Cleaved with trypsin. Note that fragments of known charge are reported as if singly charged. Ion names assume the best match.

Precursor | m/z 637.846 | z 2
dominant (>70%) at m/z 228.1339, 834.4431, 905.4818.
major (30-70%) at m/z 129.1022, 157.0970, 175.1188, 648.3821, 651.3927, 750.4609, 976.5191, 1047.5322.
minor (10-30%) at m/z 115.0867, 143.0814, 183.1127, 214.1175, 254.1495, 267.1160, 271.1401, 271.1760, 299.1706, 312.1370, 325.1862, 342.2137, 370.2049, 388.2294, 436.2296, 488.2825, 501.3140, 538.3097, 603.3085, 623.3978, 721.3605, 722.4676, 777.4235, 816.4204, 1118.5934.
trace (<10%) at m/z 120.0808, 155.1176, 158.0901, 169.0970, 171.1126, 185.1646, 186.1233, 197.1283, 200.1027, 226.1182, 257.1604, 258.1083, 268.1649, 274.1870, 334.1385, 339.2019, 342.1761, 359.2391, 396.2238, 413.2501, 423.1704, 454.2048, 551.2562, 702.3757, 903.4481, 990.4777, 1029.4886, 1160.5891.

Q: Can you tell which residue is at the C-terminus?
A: Arginine (R).

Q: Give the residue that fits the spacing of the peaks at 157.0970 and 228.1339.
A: The two peaks differ by 71.0369; this matches alanine (A), residue mass 71.0371.

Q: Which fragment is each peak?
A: 175.1188 is y1 | 274.1870 is y2 | 388.2294 is y3 | 501.3140 is y4 | 648.3821 is y5 | 777.4235 is y6 | 834.4431 is y7 | 905.4818 is y8 | 976.5191 is y9 | 1118.5934 is y11 | 157.0970 is b2 | 228.1339 is b3 | 299.1706 is b4 | 370.2049 is b5 | 158.0901 is y1-NH3 | 257.1604 is y2-NH3 | 129.1022 is a2 | 271.1760 is a4 | 342.2137 is a5 | 115.0867 is int(AA-CO) | 143.0814 is int(AA) | 171.1126 is int(VA) | 186.1233 is int(NV-CO) | 200.1027 is int(AAG) | 214.1175 is int(NV) | 258.1083 is int(AGE) | 271.1401 is int(AAAG) | 334.1385 is int(GEF) | 120.0808 is imm F

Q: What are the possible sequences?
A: GVAAAAGEFLNVR
Confidence: 99%

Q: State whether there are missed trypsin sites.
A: No.